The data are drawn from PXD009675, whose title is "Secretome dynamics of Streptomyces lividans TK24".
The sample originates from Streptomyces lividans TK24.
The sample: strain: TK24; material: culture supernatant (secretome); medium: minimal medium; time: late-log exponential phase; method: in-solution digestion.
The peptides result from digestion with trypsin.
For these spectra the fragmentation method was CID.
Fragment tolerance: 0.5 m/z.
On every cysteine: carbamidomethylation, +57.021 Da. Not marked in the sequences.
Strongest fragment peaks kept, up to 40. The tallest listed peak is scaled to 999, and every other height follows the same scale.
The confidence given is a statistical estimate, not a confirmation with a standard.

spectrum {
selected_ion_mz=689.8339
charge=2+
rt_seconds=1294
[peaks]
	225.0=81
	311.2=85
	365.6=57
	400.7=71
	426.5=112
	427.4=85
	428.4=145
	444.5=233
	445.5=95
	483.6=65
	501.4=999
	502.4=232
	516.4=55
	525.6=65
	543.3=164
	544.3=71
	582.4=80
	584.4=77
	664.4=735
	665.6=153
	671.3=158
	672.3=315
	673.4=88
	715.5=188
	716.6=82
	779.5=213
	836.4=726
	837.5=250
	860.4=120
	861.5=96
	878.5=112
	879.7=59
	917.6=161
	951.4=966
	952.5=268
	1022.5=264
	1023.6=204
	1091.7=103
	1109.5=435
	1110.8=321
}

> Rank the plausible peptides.
1. LGVSADGDYGPATR - 99%

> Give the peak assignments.
y5+ 501.4
y9+ 951.4
y6+ 664.4
y8+ 836.4
y11+ 1109.5
y9+ 13C 952.5
y10+ 1022.5
y8+ 13C 837.5
y4+ 444.5
y5+ 13C 502.4
y7+ 779.5
y10+ 13C 1023.6
b8+ 715.5
b6+ 543.3
b5+ 428.4
b9-H2O+ 860.4
b9+ 878.5
y4+ 13C 445.5
b8+ 13C 716.6
b7-H2O+ 582.4
b6+ 13C 544.3

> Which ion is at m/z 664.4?
The ion at m/z 664.4 is y6+, corresponding to the last 6 residues (YGPATR), charge 1+.

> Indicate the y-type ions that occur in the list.
y4, y5, y6, y7, y8, y9, y10 and y11.

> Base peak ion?
m/z: 501.4 | Ion: y5+ | Description: the last 5 residues (GPATR), charge 1+